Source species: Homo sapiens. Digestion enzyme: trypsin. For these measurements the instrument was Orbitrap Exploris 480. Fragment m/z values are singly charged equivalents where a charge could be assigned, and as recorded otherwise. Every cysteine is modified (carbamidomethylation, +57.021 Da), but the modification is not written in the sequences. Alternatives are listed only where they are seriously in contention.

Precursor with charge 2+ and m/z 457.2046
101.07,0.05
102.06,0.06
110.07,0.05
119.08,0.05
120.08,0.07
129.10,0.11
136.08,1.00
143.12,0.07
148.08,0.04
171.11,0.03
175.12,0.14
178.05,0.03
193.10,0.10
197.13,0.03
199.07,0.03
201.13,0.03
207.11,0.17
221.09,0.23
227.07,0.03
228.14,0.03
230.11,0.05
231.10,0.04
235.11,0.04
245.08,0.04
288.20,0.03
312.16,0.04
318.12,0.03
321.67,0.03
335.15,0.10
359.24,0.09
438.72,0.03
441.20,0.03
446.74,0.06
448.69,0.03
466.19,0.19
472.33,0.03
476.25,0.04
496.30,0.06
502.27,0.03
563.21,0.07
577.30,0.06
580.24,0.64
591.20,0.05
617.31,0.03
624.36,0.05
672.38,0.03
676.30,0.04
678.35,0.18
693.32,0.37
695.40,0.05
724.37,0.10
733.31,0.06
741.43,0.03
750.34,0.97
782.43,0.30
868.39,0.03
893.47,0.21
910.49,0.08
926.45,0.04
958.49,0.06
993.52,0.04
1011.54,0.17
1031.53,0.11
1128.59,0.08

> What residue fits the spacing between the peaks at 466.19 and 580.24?
Gap 114.05: asparagine (N), residue mass 114.04.

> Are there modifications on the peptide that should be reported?
No modifications to list.

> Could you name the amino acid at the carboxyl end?
R, arginine.

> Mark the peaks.
175.12: y1 +R
335.15: y2 +C
466.19: y3 +M
580.24: y4 +N
693.32: y5 +L
750.34: y6 +G
221.09: b2 +YG
318.12: y2-NH3
563.21: y4-NH3
676.30: y5-NH3
733.31: y6-NH3
193.10: a2
448.69: p-NH3++
143.12: GL-CO internal
171.11: GL internal
228.14: LN internal
136.08: Imm-Y

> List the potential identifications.
* YGLNMCR (confidence 99%)

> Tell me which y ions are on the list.
y1, y2, y3, y4, y5 and y6.